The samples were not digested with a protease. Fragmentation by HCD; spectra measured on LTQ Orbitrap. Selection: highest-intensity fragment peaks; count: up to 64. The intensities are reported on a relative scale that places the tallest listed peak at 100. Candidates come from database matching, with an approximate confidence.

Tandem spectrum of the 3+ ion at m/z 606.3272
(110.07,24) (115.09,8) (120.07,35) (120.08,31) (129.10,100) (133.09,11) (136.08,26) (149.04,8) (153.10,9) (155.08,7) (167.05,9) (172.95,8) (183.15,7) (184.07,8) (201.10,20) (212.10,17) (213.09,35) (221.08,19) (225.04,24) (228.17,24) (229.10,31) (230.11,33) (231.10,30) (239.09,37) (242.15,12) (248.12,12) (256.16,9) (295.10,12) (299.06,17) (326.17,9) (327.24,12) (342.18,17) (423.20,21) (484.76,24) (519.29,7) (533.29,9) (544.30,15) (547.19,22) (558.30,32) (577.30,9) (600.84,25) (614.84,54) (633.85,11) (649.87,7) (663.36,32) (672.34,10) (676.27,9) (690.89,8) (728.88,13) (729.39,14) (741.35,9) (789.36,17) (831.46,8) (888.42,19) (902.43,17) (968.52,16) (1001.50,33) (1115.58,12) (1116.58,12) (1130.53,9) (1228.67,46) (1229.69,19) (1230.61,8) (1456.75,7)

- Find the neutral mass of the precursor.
  First m/z − 1.00728, then × 3: 1815.960 Da.

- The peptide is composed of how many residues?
  15 amino acid residues.

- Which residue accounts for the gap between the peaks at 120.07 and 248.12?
  The observed gap, 128.05, agrees with the residue mass of glutamine (Q), 128.06.

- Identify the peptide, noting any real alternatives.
  VKVLDFEHFLPMLQT (prob. 99%)

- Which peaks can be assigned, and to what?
  110.07 immonium H, 120.07 y1, 120.08 immonium F, 228.17 b2, 230.11 y2-18, 231.10 y2-17, 248.12 y2, 327.24 b3, 342.18 internal LPM, 484.76 b8^2+, 558.30 b9^2+, 614.84 b10^2+, 663.36 b11^2+, 728.88 b12^2+, 729.39 b12^2+ 13C, 831.46 b7, 968.52 b8, 1115.58 b9, 1116.58 b9 13C, 1228.67 b10, 1456.75 b12

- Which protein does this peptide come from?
  Myosin light polypeptide 6 (MYL6, P60660), residues 62 to 76.

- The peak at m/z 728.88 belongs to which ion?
  The m/z 728.88 peak is b12^2+, meaning the first 12 residues (VKVLDFEHFLPM), charge 2+.